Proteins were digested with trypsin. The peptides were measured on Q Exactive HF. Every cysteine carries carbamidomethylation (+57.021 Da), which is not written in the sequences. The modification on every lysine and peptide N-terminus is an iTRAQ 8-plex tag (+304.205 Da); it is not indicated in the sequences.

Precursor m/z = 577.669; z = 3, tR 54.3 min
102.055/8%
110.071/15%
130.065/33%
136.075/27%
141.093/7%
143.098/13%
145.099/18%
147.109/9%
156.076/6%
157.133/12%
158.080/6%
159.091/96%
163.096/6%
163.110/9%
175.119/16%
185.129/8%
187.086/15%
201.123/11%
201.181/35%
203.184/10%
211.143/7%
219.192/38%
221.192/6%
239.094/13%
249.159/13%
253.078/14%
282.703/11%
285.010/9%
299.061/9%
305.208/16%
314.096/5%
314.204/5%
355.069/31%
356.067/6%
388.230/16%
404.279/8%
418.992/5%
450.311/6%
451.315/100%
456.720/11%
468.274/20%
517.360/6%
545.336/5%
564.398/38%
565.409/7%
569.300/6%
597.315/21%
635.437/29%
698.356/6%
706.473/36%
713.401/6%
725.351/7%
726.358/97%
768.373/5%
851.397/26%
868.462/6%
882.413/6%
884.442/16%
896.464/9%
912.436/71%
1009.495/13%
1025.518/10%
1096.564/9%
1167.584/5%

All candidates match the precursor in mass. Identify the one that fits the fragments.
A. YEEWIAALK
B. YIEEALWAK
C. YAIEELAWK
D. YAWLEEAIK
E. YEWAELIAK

The peptide is YEEWIAALK (A).

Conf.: very strong
Peak annotations: immonium E = 102.055, immonium Y = 136.075, int. IA-CO = 157.133, immonium W = 159.091, int. IA = 185.129, y2++ = 282.703, intact tag = 305.208, y1 = 451.315, b1 = 468.274, y2 = 564.398, b2 = 597.315, y3 = 635.437, a3 = 698.356, y4 = 706.473, b3 = 726.358, a4 = 884.442, b4 = 912.436, b5 = 1025.518, b6 = 1096.564, b7 = 1167.584